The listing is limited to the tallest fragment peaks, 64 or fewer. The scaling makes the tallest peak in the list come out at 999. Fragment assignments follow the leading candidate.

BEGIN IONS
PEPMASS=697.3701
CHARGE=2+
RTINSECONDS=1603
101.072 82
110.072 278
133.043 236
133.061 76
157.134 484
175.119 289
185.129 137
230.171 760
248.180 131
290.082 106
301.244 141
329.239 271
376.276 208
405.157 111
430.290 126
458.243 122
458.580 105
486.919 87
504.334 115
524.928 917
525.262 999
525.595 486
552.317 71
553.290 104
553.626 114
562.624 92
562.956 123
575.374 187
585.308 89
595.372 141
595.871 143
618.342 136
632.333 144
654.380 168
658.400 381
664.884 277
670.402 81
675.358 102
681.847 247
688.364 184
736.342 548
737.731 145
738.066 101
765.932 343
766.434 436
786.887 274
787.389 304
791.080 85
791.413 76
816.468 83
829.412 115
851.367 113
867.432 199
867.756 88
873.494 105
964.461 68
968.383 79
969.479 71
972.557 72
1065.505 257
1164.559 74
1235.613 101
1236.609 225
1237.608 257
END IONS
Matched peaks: 175.12 y1 +R | 736.34 y7 | 851.37 y8 +D | 964.46 y9 +I | 1065.51 y10 +T | 329.24 b1 +(tmt)-V | 430.29 b2 +T | 658.40 b4 +ID | 816.47 b6 +GT | 873.49 b7 +G | 972.56 b8 +V | 405.16 y3-NH3 | 301.24 a1 | 688.36 precursor-H2O++ | 133.04 C(cam) immonium | 230.17 tag ion
Putative IDs: {"(tmt)-VTIDGTGVSC(cam)R": "99%"}
Theoretical neutral mass: 1392.7234 Da; Mass error: +1.6 ppm; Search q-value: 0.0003; Neutral mass: 1392.726 Da

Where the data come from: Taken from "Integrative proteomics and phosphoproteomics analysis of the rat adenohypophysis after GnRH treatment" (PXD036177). The sample was taken from Rattus norvegicus. Recorded for this sample: material: adenohypophysis; multiplexed conditions: negative control and GnRH (gonadorelin) treated. Digestion enzyme: trypsin. Run on Q Exactive HF, fragmented with HCD.